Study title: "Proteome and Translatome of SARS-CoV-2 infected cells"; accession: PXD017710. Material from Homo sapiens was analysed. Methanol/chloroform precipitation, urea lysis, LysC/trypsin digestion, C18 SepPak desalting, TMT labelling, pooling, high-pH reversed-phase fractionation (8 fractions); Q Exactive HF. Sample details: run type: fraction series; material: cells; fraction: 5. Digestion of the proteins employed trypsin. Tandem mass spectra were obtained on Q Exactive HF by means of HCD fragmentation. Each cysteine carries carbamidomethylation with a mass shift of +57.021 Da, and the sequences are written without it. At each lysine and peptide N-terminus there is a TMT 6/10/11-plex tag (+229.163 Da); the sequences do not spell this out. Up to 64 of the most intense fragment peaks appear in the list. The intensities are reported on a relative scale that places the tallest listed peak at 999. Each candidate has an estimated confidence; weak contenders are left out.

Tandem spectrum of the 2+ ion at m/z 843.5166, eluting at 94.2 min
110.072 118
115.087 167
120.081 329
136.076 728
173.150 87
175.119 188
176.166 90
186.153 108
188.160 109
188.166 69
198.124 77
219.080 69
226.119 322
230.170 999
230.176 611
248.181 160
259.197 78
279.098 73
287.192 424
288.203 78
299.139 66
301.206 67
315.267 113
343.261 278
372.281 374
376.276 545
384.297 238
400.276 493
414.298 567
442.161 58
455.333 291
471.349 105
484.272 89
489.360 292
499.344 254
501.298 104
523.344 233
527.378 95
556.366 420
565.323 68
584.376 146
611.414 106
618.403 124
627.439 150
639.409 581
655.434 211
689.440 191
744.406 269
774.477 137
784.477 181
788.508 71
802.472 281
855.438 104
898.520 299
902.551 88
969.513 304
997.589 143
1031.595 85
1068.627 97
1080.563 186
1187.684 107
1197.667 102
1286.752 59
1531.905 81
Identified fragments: cleaved tag (230.170), a1+ (259.197), b1+ (287.192), a2+ (372.281), y1+ (376.276), b2+ (400.276), a3+ (471.349), y2+ (489.360), b3+ (499.344), b4+ (556.366), y3+ (618.403), a5+ (627.439), b5+ (655.434), y4+ (689.440), b6+ (784.477), y5+ (788.508), b7+ (898.520), y6+ (902.551), b8+ (997.589), y7+ (1031.595), b9+ (1068.627), y9+ (1187.684), b10+ (1197.667), y10+ (1286.752)
Ranked matches:
#1 GIVGVENVAELK (almost certain)
Chemical formula: C70[13C]8H134N16[15N]2O22; Mass error: +3.4 ppm; Intensity explained: 43%; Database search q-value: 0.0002; Protein: Glycogen phosphorylase, liver form (PYGL, P06737); Position in protein: 18-29; Taxon: Homo sapiens; Measured neutral mass: 1685.019 Da; Residues the ladder does not order: none